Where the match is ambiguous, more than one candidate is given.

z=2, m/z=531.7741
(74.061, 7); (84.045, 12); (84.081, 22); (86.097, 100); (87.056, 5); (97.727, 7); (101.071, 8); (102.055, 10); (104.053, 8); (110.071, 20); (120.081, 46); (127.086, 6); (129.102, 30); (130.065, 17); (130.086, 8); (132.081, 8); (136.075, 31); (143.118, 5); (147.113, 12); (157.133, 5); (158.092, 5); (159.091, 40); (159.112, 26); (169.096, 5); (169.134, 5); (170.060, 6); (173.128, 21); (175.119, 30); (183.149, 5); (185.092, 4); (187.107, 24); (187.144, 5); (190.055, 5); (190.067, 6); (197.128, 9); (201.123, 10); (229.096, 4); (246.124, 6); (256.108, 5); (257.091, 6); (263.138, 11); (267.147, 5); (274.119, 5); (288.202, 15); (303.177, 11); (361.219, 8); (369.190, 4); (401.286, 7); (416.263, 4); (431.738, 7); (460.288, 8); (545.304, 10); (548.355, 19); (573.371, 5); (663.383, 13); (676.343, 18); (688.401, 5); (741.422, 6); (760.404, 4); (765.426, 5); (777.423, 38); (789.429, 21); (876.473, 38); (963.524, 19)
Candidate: WSLMEQIR
ID confidence: 99%
PTMs: none
Molecular formula: C47H75N13O13S
Precursor error: +0.8 ppm
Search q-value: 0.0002
Protein match: RAB11-binding protein RELCH (Relch, Q148V7)
Protein positions: 374-381
Measured neutral mass: 1061.534 Da
Stretches of unproven order: W1-S2
Identified fragments:
(74.061, 7) (?); (84.045, 12) (imm(E-H2O)); (84.081, 22) (?); (86.097, 100) (imm(L/I)); (87.056, 5) (?); (97.727, 7) (?); (101.071, 8) (imm(Q)); (102.055, 10) (imm(E)); (104.053, 8) (imm(M)); (110.071, 20) (?); (120.081, 46) (?); (127.086, 6) (?); (129.102, 30) (?); (130.065, 17) (?); (130.086, 8) (?); (132.081, 8) (?); (136.075, 31) (?); (143.118, 5) (?); (147.113, 12) (?); (157.133, 5) (?); (158.092, 5) (y(1)-NH3); (159.091, 40) (imm(W)); (159.112, 26) (?); (169.096, 5) (?); (169.134, 5) (?); (170.060, 6) (?); (173.128, 21) (?); (175.119, 30) (y(1)); (183.149, 5) (?); (185.092, 4) (?); (187.107, 24) (?); (187.144, 5) (?); (190.055, 5) (?); (190.067, 6) (?); (197.128, 9) (?); (201.123, 10) (?); (229.096, 4) (?); (246.124, 6) (a(2)); (256.108, 5) (b(2)-H2O); (257.091, 6) (?); (263.138, 11) (?); (267.147, 5) (?); (274.119, 5) (b(2)); (288.202, 15) (y(2)); (303.177, 11) (?); (361.219, 8) (?); (369.190, 4) (b(3)-H2O); (401.286, 7) (?); (416.263, 4) (y(3)); (431.738, 7) (?); (460.288, 8) (?); (545.304, 10) (y(4)); (548.355, 19) (?); (573.371, 5) (?); (663.383, 13) (?); (676.343, 18) (y(5)); (688.401, 5) (?); (741.422, 6) (?); (760.404, 4) (?); (765.426, 5) (?); (777.423, 38) (?); (789.429, 21) (y(6)); (876.473, 38) (?); (963.524, 19) (?)
Likely also present: VSVNDFIIR, 2+, precursor 531.80. Ions: 187.107 -> b(2); 401.286 -> y(3); 548.355 -> y(4); 663.383 -> y(5); 777.423 -> y(6); 963.524 -> y(8)

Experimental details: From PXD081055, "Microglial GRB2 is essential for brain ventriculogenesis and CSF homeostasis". Derived from Mus musculus. Conditions of this sample: material: whole brain; genotype: microglia-specific Grb2 knockout (Cx3cr1-Cre Grb2 fl/fl); health: hydrocephalus. Digestion enzyme: trypsin. MS/MS on Q Exactive Plus, fragmentation by HCD.